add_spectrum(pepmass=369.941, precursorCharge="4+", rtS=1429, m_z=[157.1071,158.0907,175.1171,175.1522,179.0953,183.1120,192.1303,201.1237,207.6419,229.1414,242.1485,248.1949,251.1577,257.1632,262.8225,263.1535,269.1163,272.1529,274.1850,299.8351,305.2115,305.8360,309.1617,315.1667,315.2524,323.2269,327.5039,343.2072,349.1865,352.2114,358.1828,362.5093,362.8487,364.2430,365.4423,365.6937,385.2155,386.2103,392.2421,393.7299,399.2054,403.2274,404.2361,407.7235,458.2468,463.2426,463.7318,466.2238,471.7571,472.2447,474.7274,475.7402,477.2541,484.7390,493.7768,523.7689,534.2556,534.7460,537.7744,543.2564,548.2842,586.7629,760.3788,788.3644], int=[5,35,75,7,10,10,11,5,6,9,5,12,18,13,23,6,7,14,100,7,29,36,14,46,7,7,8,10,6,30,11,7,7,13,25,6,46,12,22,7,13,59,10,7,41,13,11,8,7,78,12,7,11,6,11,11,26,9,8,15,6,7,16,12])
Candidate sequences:
#1 (+304.21)-SHREEMEVR, 0.99
Mods: a TMTpro tag on the N-terminus
Theoretical neutral mass: 1475.7476 Da
Explained intensity: 63%
Backbone bonds with an ion: 8 of 8
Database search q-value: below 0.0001
Observed mass: 1475.735 Da
Fragment matches:
157.11 y1-H2O
158.09 y1-NH3
175.12 y1
229.14 b3^3
257.16 y2-NH3
272.15 b4^3
274.19 y2
305.21 intact tag
315.17 b5^3
343.21 b3^2
362.51 y8^3
364.24 a1
365.44 p-H2O^4
365.69 p-H2O^4 13C
385.22 y3-H2O
392.24 b1
399.21 b4-NH3^2
403.23 y3
407.72 b4^2
463.24 b5-H2O^2
463.73 b5-NH3^2
466.22 y7-NH3^2
472.24 b5^2
474.73 y7^2
534.26 y8-H2O^2
534.75 y8-NH3^2
537.77 b6^2
543.26 y8^2

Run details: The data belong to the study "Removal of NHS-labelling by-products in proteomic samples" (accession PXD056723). Species in the dataset: Homo sapiens and Bos taurus. Conditions of this sample: strain: Expi293; material: cell line tryptic peptides; treatment: Tris quench. The peptides result from digestion with trypsin. How were the spectra acquired? On Orbitrap Ascend, using HCD.